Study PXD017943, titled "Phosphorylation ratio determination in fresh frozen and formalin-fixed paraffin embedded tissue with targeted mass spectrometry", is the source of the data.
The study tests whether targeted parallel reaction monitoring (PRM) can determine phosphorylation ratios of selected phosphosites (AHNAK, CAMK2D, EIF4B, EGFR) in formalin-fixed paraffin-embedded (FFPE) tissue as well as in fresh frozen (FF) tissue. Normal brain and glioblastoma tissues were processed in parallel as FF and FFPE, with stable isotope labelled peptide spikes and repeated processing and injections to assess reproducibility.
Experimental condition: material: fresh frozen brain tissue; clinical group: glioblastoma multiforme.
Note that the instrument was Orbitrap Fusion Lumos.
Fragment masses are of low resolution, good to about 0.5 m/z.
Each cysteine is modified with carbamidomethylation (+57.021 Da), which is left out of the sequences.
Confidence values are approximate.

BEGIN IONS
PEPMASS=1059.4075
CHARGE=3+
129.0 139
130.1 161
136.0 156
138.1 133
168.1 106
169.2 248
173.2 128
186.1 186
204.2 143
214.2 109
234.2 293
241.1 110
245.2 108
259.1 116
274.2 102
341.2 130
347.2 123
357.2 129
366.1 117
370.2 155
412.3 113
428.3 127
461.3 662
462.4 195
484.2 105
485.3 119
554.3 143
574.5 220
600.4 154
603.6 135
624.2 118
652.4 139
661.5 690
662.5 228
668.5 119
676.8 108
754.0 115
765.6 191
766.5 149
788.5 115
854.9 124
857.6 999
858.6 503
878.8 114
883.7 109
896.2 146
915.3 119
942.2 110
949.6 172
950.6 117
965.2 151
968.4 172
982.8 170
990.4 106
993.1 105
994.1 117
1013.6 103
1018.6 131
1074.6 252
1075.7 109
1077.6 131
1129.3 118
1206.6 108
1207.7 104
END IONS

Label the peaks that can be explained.
y2 +SK: 234.2
y3 +L: 347.2
y4 +N: 461.3
y5 +I: 574.5
y6 +S: 661.5
y8 +PV: 857.6
y10 +GC: 1074.6
b2 +NV: 214.2
b3 +R: 370.2
b5 +S[Phospho]D: 652.4
b6 +I: 765.6
b5-H3PO4: 554.3
b7-NH3: 915.3
b9-H3PO4: 1077.6
b11-H3PO4^2: 668.5
b14-H3PO4^2: 854.9
y20^2 or b10-H3PO4: 1206.6
y4 13C: 462.4
y6 13C: 662.5
y8 13C: 858.6
y10 13C: 1075.7

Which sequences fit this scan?
NVRS[Phospho]DIS[Phospho]DQEEDEES[Phospho]EGCPVSINLSK [almost certain]